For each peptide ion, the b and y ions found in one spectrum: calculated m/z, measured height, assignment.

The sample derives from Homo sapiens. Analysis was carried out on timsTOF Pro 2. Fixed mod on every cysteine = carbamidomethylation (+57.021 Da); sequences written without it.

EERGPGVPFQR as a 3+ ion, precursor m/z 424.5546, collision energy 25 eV
	547.2987=100 "y4+"
	626.2892=61 "b6+"
	450.2459=51 "y3+"
	725.3577=39 "b7+"
	415.1936=32 "b3+"
	703.3886=31 "y6+"
	569.2678=23 "b5+"
	472.2150=21 "b4+"
	303.1775=16 "y2+"
	857.4628=10 "y8+"
	549.2723=8 "b10++"

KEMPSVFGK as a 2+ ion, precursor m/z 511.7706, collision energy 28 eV
	894.4390=100 "y8+"
	351.2027=56 "y3+"
	634.3559=43 "y6+"
	765.3964=41 "y7+"
	450.2711=34 "y4+"
	537.3031=27 "y5+"
	389.1853=24 "b3+"
	672.3385=22 "b6+"
	573.2701=19 "b5+"
	819.4069=18 "b7+"
	876.4284=17 "b8+"

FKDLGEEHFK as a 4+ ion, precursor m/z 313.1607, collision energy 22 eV
	746.3468=100 "y6+"
	560.2827=47 "y4+"
	431.2401=45 "y3+"
	689.3253=39 "y5+"
	294.1812=34 "y2+"
	276.1707=30 "b2+"
	373.6770=24 "y6++"
	391.1976=24 "b3+"
	345.1663=21 "y5++"
	478.7273=21 "b8++"
	561.3031=20 "b5+"
	487.7325=16 "y8++"

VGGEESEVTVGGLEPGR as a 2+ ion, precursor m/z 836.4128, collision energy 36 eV
	685.3628=100 "y7+"
	885.4789=79 "y9+"
	784.4312=73 "y8+"
	1113.5898=53 "y11+"
	688.2784=52 "b7+"
	1200.6219=50 "y12+"
	1214.5900=49 "b13+"
	343.1612=48 "b4+"
	559.2358=43 "b6+"
	571.3198=42 "y5+"
	787.3469=40 "b8+"
	329.1932=33 "y3+"
	472.2038=33 "b5+"
	628.3413=30 "y6+"
	888.3945=27 "b9+"
	1044.4844=27 "b11+"
	458.2358=23 "y4+"
	984.5473=21 "y10+"
	987.4630=18 "b10+"
	1101.5059=15 "b12+"
	1343.6326=15 "b14+"

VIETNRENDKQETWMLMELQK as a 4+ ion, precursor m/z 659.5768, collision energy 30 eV
	648.3385=100 "y5+"
	761.4226=56 "y6+"
	872.4185=49 "b14++"
	664.3337=44 "b11++"
	388.2554=43 "y3+"
	842.4366=40 "b7+"
	897.4317=37 "y14++"
	892.4631=36 "y7+"
	994.4807=35 "b16++"
	779.3788=35 "b13++"
	1124.5223=33 "b18++"
	840.4102=32 "y13++"
	713.3940=31 "b6+"
	1199.6014=24 "b10+"
	1078.5424=22 "y8+"
	517.2980=21 "y4+"
	937.9387=20 "b15++"
	443.2500=20 "b4+"
	275.1714=17 "y2+"
	728.8550=17 "b12++"
	956.4796=6 "b8+"

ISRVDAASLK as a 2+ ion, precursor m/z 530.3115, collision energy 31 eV
	913.5101=100 "b9+"
	642.3569=73 "b6+"
	800.4261=66 "b8+"
	260.1969=27 "y2+"
	347.2289=25 "y3+"
	703.3985=23 "y7+"
	713.3940=23 "b7+"
	418.2660=22 "y4+"
	489.3031=22 "y5+"
	456.2929=15 "b4+"
	946.5316=15 "y9+"
	571.3198=12 "b5+"
	357.2245=9 "b3+"
	604.3301=9 "y6+"
	859.4996=7 "y8+"

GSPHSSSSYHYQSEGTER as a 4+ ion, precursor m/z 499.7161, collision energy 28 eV
	462.2307=100 "y4+"
	514.2150=47 "b10++"
	659.7760=42 "b12++"
	809.3424=27 "y14++"
	553.7467=26 "y9++"
	890.3639=26 "b9+"
	678.3053=25 "y6+"
	595.7467=24 "b11++"
	877.8719=24 "y15++"
	304.1616=23 "y2+"
	405.2092=23 "y3+"
	727.3005=21 "b8+"
	806.3639=21 "y7+"
	379.1725=18 "b4+"
	591.2733=18 "y5+"
	969.4272=14 "y8+"
	640.2686=14 "b7+"
	703.2920=13 "b13++"
	1106.4861=11 "y9+"
	1443.6135=9 "y12+"
	635.2784=8 "y10++"

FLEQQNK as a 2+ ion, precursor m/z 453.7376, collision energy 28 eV
	646.3155=100 "y5+"
	759.3995=48 "y6+"
	646.3195=25 "b5+"
	389.2143=14 "y3+"
	517.2729=12 "y4+"
	261.1598=9 "b2+"
	760.3624=7 "b6+"
	261.1557=5 "y2+"
	518.2609=3 "b4+"
	390.2024=1 "b3+"